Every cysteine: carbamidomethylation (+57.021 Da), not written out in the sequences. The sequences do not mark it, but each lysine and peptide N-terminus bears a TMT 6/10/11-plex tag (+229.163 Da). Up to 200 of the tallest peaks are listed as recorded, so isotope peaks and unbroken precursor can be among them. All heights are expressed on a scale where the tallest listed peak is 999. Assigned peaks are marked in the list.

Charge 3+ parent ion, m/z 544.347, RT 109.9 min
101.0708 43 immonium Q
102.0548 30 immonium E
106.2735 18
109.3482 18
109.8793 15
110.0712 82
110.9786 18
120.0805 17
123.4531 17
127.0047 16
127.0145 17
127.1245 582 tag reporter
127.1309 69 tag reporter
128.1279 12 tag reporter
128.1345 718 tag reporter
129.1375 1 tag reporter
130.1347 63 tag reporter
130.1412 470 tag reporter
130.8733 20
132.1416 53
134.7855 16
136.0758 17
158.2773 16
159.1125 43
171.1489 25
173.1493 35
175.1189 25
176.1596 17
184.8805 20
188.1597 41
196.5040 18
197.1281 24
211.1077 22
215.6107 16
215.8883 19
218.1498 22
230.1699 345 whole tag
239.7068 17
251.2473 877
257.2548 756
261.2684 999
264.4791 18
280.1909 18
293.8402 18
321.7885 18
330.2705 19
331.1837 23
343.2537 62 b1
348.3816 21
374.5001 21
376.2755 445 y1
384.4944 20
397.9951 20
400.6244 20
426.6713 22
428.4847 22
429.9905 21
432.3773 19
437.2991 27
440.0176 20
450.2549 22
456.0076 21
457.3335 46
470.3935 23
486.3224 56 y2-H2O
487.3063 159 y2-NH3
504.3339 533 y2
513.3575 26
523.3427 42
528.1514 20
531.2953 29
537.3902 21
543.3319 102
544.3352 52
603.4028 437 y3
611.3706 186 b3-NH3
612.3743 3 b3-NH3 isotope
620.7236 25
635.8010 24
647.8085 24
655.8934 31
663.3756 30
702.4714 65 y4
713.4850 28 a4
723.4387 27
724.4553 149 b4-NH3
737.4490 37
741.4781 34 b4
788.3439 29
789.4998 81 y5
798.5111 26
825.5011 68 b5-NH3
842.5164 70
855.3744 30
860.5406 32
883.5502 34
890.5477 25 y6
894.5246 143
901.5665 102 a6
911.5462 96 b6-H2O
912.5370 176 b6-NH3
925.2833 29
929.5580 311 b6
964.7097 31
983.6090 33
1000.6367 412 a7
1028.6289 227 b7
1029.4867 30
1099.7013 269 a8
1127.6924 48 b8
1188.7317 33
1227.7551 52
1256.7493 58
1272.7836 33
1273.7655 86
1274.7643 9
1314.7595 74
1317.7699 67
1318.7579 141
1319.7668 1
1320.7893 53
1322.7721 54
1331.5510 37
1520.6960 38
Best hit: IRELTSVVQK
Reliability: 99%
Modifications: only the fixed ones; Elemental formula: C67[13C]8H133N17[15N]2O20; Theoretical neutral mass: 1630.0183 Da; Protein's organism: Mytilus galloprovincialis; Measured neutral mass: 1630.019 Da

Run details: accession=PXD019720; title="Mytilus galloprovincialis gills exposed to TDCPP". Origin (species): Mytilus galloprovincialis. The sample: run type: fraction series; material: gills; mixed conditions: control, solvent control (acetone) and TDCPP 10 µg/L at 7 and 28 days; extract: high pH reversed-phase peptide fraction; fraction: fraction 7. Proteolysis: trypsin. Instrument: LTQ Orbitrap Elite.